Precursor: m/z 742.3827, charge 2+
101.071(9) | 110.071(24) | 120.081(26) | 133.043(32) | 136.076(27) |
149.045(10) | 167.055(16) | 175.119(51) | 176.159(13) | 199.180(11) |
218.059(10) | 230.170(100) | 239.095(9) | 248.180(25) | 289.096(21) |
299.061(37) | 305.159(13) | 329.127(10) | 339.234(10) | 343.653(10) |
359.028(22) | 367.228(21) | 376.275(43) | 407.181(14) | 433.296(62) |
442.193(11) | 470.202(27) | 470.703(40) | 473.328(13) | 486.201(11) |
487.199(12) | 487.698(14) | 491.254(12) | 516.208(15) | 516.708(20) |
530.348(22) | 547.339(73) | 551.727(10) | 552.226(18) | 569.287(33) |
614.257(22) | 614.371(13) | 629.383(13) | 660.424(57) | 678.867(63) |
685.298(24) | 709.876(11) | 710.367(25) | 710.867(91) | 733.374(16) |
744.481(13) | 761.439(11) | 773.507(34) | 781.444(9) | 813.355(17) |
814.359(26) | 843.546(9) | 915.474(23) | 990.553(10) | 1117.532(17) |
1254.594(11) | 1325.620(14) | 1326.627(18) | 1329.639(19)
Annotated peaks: y1 +R at 175.119 | y7 at 915.474 | y9 +SD at 1117.532 | b1 +[TMT6plex]-H at 367.228 | b3 +SD at 569.287 | b5 +LV at 781.444 | y2-NH3 at 305.159 | y5-NH3++ at 343.653 | b7-H2O++ at 491.254 | a1 at 339.234 | p-H2O++ at 733.374 | imm H at 110.071 | imm F at 120.081 | imm Y at 136.076 | tag ion at 230.170
Best candidate: [TMT6plex]-HSDLVMSYFR
Posterior probability: 0.90
Elemental formula: C64[13C]4H103N16[15N]O18S; Calculated monoisotopic mass: 1482.7492 Da; Backbone bonds with an ion: 4 of 9; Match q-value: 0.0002; Organism: Oceanidesulfovibrio marinus; Precursor neutral mass: 1482.751 Da; Stretches of unproven order: S2-D3, L4-V5, M6-F9

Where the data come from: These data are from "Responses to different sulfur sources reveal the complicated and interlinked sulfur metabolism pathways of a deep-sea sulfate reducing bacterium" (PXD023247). Taxonomy: Oceanidesulfovibrio marinus. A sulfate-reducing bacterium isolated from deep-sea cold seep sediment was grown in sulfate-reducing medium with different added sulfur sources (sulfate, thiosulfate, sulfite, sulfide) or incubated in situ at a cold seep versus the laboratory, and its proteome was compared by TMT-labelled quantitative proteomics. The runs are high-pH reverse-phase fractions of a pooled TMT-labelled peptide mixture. Conditions of this sample: run type: fraction series; strain: CS1; material: cells. The proteins had been digested by trypsin. Peptides were fragmented with HCD and the spectra were recorded on Q Exactive Plus.